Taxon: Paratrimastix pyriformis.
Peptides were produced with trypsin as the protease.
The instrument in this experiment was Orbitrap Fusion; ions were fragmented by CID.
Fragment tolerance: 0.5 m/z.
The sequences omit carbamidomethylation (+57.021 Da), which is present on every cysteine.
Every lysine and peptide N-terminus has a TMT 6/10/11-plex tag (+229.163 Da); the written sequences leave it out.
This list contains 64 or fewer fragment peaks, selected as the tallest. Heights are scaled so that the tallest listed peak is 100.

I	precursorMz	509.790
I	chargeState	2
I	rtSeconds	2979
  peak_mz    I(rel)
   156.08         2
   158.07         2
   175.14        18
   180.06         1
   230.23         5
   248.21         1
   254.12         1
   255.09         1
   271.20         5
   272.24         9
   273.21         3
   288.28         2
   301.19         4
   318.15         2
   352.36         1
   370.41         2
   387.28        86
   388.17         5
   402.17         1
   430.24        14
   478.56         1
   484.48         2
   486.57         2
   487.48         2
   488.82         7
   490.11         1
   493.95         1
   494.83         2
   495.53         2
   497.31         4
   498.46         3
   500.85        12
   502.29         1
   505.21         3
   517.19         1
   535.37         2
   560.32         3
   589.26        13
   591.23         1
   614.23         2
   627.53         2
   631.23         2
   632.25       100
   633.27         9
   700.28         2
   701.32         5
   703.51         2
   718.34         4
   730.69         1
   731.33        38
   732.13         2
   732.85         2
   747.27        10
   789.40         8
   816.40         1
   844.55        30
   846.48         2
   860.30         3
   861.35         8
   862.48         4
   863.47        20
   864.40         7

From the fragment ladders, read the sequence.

In neutral form, the 2+ precursor at m/z 509.790 has a mass of 1017.565 Da.

Here is the y series, read from the C-terminus and starting from water plus a proton (19.018):
y1 175.14: +156.12 = R
y2 288.28: +113.14 = L/I
y3 387.28: +99.00 = V
y5 589.26: +201.98 = perhaps A + M, or D + S, or T + T (order unknown)
y6 718.34: +129.08 = E
Going from the last y ion to the whole peptide (MH+): 300.23 = A with the terminal +229.16

Start at 1.007 (a proton) and follow the b series from the N-terminus:
b1 301.19: +300.18 = A with the terminal +229.16
b2 430.24: +129.05 = E
b4 632.25: +202.01 = perhaps A + M, or D + S, or T + T (order unknown)
b5 731.33: +99.08 = V
b6 844.55: +113.22 = L/I
Interval from the last b ion to the full peptide (MH+ less H2O): 156.01 = R

What the steps support is AE[202.01 Da]VLR; they leave the rest open. L = Leu or Ile.

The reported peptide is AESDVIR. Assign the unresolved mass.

- SD: calculated 202.059, observed 202.01
The peptide's calculated mass is 1017.566 Da.

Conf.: firm, 99%
Annotation:
y1-NH3: 158.07
y1: 175.14
y2-NH3: 271.20
y2: 288.28
b1: 301.19
y3: 387.28
y3 isotope: 388.17
b2: 430.24
prec-H2O²⁺: 500.85
y5: 589.26
b4: 632.25
b4 isotope: 633.27
y6-H2O: 700.28
y6-NH3: 701.32
y6: 718.34
b5: 731.33
b5 isotope: 732.13
b6: 844.55